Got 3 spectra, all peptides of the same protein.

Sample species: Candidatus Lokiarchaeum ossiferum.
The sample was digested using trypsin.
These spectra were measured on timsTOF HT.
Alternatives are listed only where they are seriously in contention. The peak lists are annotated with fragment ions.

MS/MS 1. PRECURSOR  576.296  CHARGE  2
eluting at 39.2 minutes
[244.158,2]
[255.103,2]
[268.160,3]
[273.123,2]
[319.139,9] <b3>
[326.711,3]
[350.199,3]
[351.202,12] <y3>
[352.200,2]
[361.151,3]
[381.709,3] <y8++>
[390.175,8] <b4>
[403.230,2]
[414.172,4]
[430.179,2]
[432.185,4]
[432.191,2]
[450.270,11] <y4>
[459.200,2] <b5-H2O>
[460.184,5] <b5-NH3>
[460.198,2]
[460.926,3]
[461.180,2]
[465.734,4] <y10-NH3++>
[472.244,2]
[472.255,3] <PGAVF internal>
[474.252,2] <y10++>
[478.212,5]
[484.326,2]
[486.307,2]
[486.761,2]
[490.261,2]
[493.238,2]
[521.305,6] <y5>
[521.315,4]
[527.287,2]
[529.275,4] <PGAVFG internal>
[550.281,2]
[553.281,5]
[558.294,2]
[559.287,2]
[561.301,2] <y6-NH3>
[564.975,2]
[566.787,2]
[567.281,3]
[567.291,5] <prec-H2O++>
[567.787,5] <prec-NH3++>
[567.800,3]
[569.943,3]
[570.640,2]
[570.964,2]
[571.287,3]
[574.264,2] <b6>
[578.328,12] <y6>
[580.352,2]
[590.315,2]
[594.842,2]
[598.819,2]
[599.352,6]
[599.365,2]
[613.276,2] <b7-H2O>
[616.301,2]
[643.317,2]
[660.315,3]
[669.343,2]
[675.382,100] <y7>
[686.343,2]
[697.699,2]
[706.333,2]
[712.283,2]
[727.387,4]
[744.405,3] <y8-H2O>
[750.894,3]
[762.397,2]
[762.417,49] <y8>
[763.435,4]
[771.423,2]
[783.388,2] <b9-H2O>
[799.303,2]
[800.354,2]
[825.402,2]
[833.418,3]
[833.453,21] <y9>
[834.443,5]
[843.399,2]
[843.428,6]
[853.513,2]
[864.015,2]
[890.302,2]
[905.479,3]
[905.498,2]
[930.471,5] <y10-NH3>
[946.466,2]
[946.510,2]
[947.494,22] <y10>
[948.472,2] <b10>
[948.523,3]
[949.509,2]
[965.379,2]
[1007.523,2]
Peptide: GFNASPGAVFGK, 99%

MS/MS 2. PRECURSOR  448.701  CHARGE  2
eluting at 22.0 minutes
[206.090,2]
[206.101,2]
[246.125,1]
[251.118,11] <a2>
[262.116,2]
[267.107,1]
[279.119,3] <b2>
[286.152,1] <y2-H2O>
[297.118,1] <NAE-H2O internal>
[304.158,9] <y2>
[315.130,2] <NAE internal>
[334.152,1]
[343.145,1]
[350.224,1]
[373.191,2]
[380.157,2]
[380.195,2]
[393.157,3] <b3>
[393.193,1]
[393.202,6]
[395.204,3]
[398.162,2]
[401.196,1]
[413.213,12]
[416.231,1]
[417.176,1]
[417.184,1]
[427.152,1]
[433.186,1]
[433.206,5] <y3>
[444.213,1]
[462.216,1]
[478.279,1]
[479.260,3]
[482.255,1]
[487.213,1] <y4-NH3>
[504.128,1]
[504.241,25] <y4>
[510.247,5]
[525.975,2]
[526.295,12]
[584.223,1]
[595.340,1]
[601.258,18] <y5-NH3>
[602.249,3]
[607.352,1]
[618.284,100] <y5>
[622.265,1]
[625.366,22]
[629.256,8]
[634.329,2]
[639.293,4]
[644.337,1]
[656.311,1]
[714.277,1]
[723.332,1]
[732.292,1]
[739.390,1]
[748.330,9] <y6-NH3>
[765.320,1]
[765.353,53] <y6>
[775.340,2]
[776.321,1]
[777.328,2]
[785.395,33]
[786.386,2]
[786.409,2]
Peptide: MFNAEER, 99%

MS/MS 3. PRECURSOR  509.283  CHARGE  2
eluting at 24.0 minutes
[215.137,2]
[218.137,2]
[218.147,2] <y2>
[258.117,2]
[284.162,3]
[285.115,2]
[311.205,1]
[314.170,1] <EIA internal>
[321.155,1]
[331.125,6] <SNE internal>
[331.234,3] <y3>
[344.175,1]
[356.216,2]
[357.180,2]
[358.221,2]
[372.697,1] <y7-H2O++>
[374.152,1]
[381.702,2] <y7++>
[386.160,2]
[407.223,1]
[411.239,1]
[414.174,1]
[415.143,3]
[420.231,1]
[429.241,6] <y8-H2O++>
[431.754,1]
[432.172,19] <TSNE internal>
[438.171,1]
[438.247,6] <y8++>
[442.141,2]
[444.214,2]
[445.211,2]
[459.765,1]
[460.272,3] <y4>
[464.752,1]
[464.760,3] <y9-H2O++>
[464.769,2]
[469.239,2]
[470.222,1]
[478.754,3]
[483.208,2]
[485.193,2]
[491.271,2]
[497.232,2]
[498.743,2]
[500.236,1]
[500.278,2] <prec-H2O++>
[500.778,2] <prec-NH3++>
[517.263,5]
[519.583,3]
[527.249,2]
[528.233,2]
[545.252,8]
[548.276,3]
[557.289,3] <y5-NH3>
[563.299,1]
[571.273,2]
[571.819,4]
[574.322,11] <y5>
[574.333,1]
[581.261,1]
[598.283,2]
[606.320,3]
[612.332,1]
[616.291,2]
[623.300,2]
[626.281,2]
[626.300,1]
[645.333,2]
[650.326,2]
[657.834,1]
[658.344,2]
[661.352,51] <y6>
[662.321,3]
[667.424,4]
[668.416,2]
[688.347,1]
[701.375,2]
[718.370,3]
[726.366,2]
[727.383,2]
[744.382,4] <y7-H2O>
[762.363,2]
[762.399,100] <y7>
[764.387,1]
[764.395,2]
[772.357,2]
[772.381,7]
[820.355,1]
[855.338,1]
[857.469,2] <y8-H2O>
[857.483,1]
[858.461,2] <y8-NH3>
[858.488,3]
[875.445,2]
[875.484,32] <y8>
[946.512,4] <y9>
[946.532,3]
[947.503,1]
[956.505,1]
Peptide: AALTSNEIAK, 99%

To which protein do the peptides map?
pyruvate, phosphate dikinase (NEF87_001511, A0ABY6HRP1).

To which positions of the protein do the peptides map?
GFNASPGAVFGK (397-408), MFNAEER (568-574), AALTSNEIAK (761-770).

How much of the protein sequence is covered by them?
covered=29; length=894 residues; coverage=3%